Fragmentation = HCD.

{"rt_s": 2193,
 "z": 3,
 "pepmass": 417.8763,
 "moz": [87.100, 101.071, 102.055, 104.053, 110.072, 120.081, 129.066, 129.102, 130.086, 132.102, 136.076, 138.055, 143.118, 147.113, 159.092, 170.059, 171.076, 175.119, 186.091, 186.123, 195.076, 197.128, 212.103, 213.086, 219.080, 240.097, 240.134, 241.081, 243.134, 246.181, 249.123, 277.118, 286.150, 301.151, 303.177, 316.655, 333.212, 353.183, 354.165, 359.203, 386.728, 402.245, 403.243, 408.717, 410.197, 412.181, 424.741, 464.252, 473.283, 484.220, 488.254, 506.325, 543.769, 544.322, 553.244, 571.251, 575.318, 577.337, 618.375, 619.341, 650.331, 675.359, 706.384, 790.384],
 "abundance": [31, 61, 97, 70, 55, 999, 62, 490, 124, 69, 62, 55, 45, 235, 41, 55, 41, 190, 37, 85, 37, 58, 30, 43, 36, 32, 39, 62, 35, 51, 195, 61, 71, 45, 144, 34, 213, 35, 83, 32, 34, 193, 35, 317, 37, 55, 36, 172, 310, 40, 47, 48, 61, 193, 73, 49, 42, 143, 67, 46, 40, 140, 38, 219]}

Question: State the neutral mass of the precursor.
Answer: (m/z − 1.00728) × 3 = 1250.607 Da.

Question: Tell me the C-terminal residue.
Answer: Arginine [R].

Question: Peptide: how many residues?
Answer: It contains 11 residues.

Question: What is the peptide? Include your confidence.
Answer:
  FEGKDMAAVQR	99%

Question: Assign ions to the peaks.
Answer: Q immonium = 101.071, E immonium = 102.055, M immonium = 104.053, F immonium = 120.081, y1+ = 175.119, internal-GK = 186.123, a2+ = 249.123, b2+ = 277.118, y2-NH3+ = 286.150, internal-GKD = 301.151, y2+ = 303.177, y3+ = 402.245, y4+ = 473.283, y9++ = 488.254, y10-H2O++ = 543.769, y5+ = 544.322, y6+ = 675.359, y7+ = 790.384

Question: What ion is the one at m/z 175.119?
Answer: The peak at m/z 175.119 is assigned to y1+, which represents the last residue (R), charge 1+.

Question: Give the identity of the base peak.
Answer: m/z 120.081 = F immonium; the immonium ion of phenylalanine.